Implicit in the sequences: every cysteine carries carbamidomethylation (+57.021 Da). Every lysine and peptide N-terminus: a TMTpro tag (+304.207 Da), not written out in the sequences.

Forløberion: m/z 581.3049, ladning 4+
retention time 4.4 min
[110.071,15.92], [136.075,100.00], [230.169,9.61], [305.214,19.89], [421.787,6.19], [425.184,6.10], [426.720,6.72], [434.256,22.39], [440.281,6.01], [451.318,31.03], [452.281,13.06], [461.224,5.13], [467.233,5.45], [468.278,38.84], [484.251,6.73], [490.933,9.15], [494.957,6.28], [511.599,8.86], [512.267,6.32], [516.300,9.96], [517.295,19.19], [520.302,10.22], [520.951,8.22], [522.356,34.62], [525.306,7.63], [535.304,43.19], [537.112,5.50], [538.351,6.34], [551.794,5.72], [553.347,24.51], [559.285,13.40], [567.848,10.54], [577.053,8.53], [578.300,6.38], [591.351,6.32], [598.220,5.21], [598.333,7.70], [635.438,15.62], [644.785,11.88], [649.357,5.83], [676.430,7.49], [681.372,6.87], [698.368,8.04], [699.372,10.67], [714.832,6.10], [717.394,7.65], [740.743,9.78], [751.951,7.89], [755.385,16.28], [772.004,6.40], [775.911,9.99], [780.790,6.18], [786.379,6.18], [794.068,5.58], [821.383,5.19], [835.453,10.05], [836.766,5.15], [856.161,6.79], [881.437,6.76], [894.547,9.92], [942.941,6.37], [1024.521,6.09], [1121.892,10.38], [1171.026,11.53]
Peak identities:
| m/z | ion |
|---|---|
| 451.318 | y1 +K |
| 522.356 | y2 +A |
| 635.438 | y3 +L |
| 894.547 | y5 +MQ |
| 516.300 | y6^2+ +H |
| 434.256 | b1 +E |
| 535.304 | b2 +T |
| 698.368 | b3 +Y |
| 755.385 | b4 +G |
| 714.832 | b10^2+ |
| 775.911 | y11-NH3^2+ |
| 517.295 | b2-H2O |
| 881.437 | b6-H2O |
| 577.053 | prec-NH3^4+ |
| 110.071 | Imm-H |
| 136.075 | Imm-Y |
| 305.214 | cleaved tag |
Candidate peptides:
1. ETYGSGTQYHMQLAK (99%)
Mods: only the fixed ones; Chemical formula: C90[13C]14H162N22[15N]4O31S; Calculated monoisotopic mass: 2321.1971 Da; Precursor mass error: -2.8 ppm; Bond coverage: 9 of 14; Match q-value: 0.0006; Protein: Vacuolar protein-sorting-associated protein 36 (VPS36, Q86VN1); Position in protein: 233-247; Taxon: Homo sapiens; Observed mass: 2321.190 Da; Order not shown by the fragments: S5-Y9, M11-Q12

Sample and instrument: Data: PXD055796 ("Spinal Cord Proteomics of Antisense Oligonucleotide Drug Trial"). Origin (species): Homo sapiens. Conditions of this sample: run type: fraction series; material: spinal cord tissue; extract: high-pH reversed-phase peptide fraction; fraction: 86. Proteolysis was carried out with trypsin. Instrument = Orbitrap Astral; fragmentation = HCD.